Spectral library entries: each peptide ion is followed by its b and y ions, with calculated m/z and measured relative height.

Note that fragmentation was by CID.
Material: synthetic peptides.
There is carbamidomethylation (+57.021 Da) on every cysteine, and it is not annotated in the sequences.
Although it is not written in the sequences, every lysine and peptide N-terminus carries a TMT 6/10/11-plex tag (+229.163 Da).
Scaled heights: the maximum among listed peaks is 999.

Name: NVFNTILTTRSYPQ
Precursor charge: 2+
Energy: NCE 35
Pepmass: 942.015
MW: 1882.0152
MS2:
Masse 344.213 Int. 250 b1
Masse 407.193 Int. 20 y3
Masse 443.282 Int. 280 b2
Masse 483.256 Int. 10 y8^2+
Masse 494.225 Int. 20 y4
Masse 539.798 Int. 10 y9^2+
Masse 590.350 Int. 190 b3
Masse 647.344 Int. 20 y11^2+
Masse 650.326 Int. 90 y5
Masse 695.406 Int. 290 b10^2+
Masse 704.393 Int. 280 b4
Masse 738.922 Int. 450 b11^2+
Masse 751.373 Int. 160 y6
Masse 770.412 Int. 70 y13^2+
Masse 805.441 Int. 420 b5
Masse 820.454 Int. 999 b12^2+
Masse 852.421 Int. 270 y7
Masse 868.980 Int. 400 b13^2+
Masse 918.525 Int. 320 b6
Masse 965.505 Int. 360 y8
Masse 1031.609 Int. 310 b7
Masse 1078.589 Int. 240 y9
Masse 1132.656 Int. 100 b8
Masse 1179.637 Int. 150 y10
Masse 1233.704 Int. 40 b9
Masse 1293.680 Int. 230 y11
Masse 1389.805 Int. 20 b10
Masse 1440.748 Int. 420 y12
Masse 1476.837 Int. 20 b11
Masse 1539.817 Int. 130 y13
Masse 1639.901 Int. 170 b12

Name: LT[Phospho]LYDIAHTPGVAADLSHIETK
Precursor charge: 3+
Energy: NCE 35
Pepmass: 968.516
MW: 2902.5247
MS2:
Masse 343.254 Int. 120 b1
Masse 376.276 Int. 180 y1
Masse 428.758 Int. 50 y5^2+
Masse 472.274 Int. 30 y6^2+
Masse 477.323 Int. 110 y2
Masse 524.268 Int. 50 b2
Masse 528.816 Int. 40 y7^2+
Masse 586.330 Int. 50 y8^2+
Masse 606.366 Int. 370 y3
Masse 618.815 Int. 120 b8^2+
Masse 621.848 Int. 80 y9^2+
Masse 637.352 Int. 60 b3
Masse 657.367 Int. 60 y10^2+
Masse 669.339 Int. 210 b9^2+
Masse 706.901 Int. 30 y11^2+
Masse 717.865 Int. 70 b10^2+
Masse 719.450 Int. 290 y4
Masse 735.412 Int. 60 y12^2+
Masse 746.376 Int. 110 b11^2+
Masse 783.938 Int. 999 y13^2+
Masse 795.910 Int. 110 b12^2+
Masse 800.416 Int. 100 b4
Masse 831.429 Int. 110 b13^2+
Masse 834.462 Int. 280 y14^2+
Masse 856.509 Int. 290 y5
Masse 866.947 Int. 200 b14^2+
Masse 902.991 Int. 230 y15^2+
Masse 915.443 Int. 390 b5
Masse 924.461 Int. 400 b15^2+
Masse 938.510 Int. 210 y16^2+
Masse 943.541 Int. 290 y6
Masse 981.003 Int. 40 b16^2+
Masse 995.052 Int. 290 y17^2+
Masse 1024.519 Int. 20 b17^2+
Masse 1028.527 Int. 160 b6
Masse 1052.565 Int. 120 y18^2+
Masse 1056.625 Int. 210 y7
Masse 1093.048 Int. 90 b18^2+
Masse 1099.564 Int. 120 b7
Masse 1134.097 Int. 120 y19^2+
Masse 1149.590 Int. 160 b19^2+
Masse 1171.652 Int. 130 y8
Masse 1190.639 Int. 450 y20^2+
Masse 1214.112 Int. 50 b20^2+
Masse 1236.623 Int. 80 b8
Masse 1242.689 Int. 220 y9
Masse 1264.635 Int. 30 b21^2+
Masse 1281.146 Int. 30 y21^2+
Masse 1313.726 Int. 160 y10
Masse 1337.670 Int. 60 b9
Masse 1412.795 Int. 20 y11
Masse 1469.816 Int. 40 y12
Masse 1566.869 Int. 260 y13
Masse 1590.813 Int. 20 b12
Masse 1661.850 Int. 20 b13
Masse 1667.917 Int. 40 y14
Masse 1804.975 Int. 10 y15
Masse 1847.914 Int. 20 b15

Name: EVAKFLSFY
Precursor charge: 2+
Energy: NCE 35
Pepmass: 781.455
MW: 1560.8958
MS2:
Masse 329.150 Int. 20 y2
Masse 359.213 Int. 180 b1
Masse 443.792 Int. 220 b4^2+
Masse 458.281 Int. 120 b2
Masse 517.326 Int. 579 b5^2+
Masse 529.266 Int. 90 y4
Masse 573.868 Int. 999 b6^2+
Masse 602.352 Int. 40 y8^2+
Masse 617.384 Int. 939 b7^2+
Masse 676.334 Int. 300 y5
Masse 690.918 Int. 659 b8^2+
Masse 886.576 Int. 70 b4
Masse 1033.645 Int. 160 b5
Masse 1104.629 Int. 150 y7
Masse 1146.729 Int. 50 b6
Masse 1203.698 Int. 150 y8
Masse 1233.761 Int. 30 b7

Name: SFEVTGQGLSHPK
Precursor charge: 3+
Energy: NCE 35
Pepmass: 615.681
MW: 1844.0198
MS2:
Masse 237.168 Int. 10 y2^2+
Masse 305.697 Int. 60 y3^2+
Masse 317.202 Int. 10 b1
Masse 349.213 Int. 30 y4^2+
Masse 376.276 Int. 160 y1
Masse 405.755 Int. 10 y5^2+
Masse 434.266 Int. 40 y6^2+
Masse 464.271 Int. 50 b2
Masse 473.328 Int. 999 y2
Masse 526.806 Int. 30 y8^2+
Masse 577.330 Int. 130 y9^2+
Masse 593.313 Int. 120 b3
Masse 626.864 Int. 70 y10^2+
Masse 686.857 Int. 160 b11^2+
Masse 691.385 Int. 190 y11^2+
Masse 692.382 Int. 150 b4
Masse 697.419 Int. 110 y4
Masse 735.383 Int. 20 b12^2+
Masse 764.920 Int. 30 y12^2+
Masse 793.429 Int. 60 b5
Masse 810.503 Int. 20 y5
Masse 850.451 Int. 30 b6
Masse 867.525 Int. 30 y6
Masse 978.509 Int. 60 b7
Masse 1035.531 Int. 90 b8
Masse 1148.615 Int. 80 b9
Masse 1235.647 Int. 90 b10

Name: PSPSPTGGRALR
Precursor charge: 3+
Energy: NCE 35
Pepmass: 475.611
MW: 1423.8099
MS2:
Masse 175.119 Int. 170 y1
Masse 258.174 Int. 10 y4^2+
Masse 286.685 Int. 20 y5^2+
Masse 288.203 Int. 30 y2
Masse 315.196 Int. 30 y6^2+
Masse 359.240 Int. 90 y3
Masse 365.720 Int. 20 y7^2+
Masse 414.255 Int. 360 b2
Masse 457.762 Int. 130 y9^2+
Masse 506.288 Int. 210 y10^2+
Masse 511.308 Int. 20 b3
Masse 515.341 Int. 30 y4
Masse 533.796 Int. 90 b9^2+
Masse 549.804 Int. 110 y11^2+
Masse 569.314 Int. 180 b10^2+
Masse 572.363 Int. 20 y5
Masse 598.340 Int. 999 b4
Masse 625.856 Int. 410 b11^2+
Masse 629.384 Int. 70 y6
Masse 695.393 Int. 20 b5
Masse 730.432 Int. 20 y7
Masse 796.440 Int. 30 b6
Masse 827.485 Int. 20 y8
Masse 853.462 Int. 20 b7
Masse 1011.569 Int. 10 y10

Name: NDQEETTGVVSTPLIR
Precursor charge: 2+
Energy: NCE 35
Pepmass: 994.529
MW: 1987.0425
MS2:
Masse 344.213 Int. 20 b1
Masse 442.782 Int. 50 y8^2+
Masse 459.240 Int. 80 b2
Masse 498.340 Int. 10 y4
Masse 521.816 Int. 20 y10^2+
Masse 572.340 Int. 10 y11^2+
Masse 587.299 Int. 20 b3
Masse 1042.625 Int. 380 y10
Masse 1047.479 Int. 210 b7
Masse 1104.501 Int. 370 b8
Masse 1143.673 Int. 769 y11
Masse 1203.569 Int. 739 b9
Masse 1272.716 Int. 589 y12
Masse 1302.637 Int. 619 b10
Masse 1389.670 Int. 180 b11
Masse 1401.758 Int. 320 y13
Masse 1490.717 Int. 200 b12
Masse 1529.817 Int. 999 y14
Masse 1644.844 Int. 250 y15
Masse 1700.854 Int. 80 b14
Masse 1813.938 Int. 310 b15

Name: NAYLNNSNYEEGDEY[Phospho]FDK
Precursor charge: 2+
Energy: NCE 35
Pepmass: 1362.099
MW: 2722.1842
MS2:
Masse 376.276 Int. 30 y1
Masse 415.250 Int. 160 b2
Masse 491.303 Int. 100 y2
Masse 578.314 Int. 450 b3
Masse 638.371 Int. 120 y3
Masse 691.398 Int. 410 b4
Masse 802.324 Int. 30 y10^2+
Masse 805.441 Int. 390 b5
Masse 859.345 Int. 20 y11^2+
Masse 881.401 Int. 210 y4
Masse 902.861 Int. 80 y12^2+
Masse 919.484 Int. 390 b6
Masse 1006.516 Int. 210 b7
Masse 1010.443 Int. 360 y5
Masse 1016.904 Int. 40 y14^2+
Masse 1073.446 Int. 40 y15^2+
Masse 1120.558 Int. 519 b8
Masse 1125.470 Int. 210 y6
Masse 1154.978 Int. 30 y16^2+
Masse 1182.492 Int. 999 y7
Masse 1190.496 Int. 30 y17^2+
Masse 1283.622 Int. 689 b9
Masse 1311.534 Int. 130 y8
Masse 1412.664 Int. 519 b10
Masse 1440.577 Int. 50 y9
Masse 1541.707 Int. 539 b11
Masse 1598.728 Int. 100 b12
Masse 1603.640 Int. 260 y10
Masse 1713.755 Int. 589 b13
Masse 1717.683 Int. 140 y11
Masse 1804.715 Int. 160 y12
Masse 1842.798 Int. 120 b14
Masse 1918.758 Int. 110 y13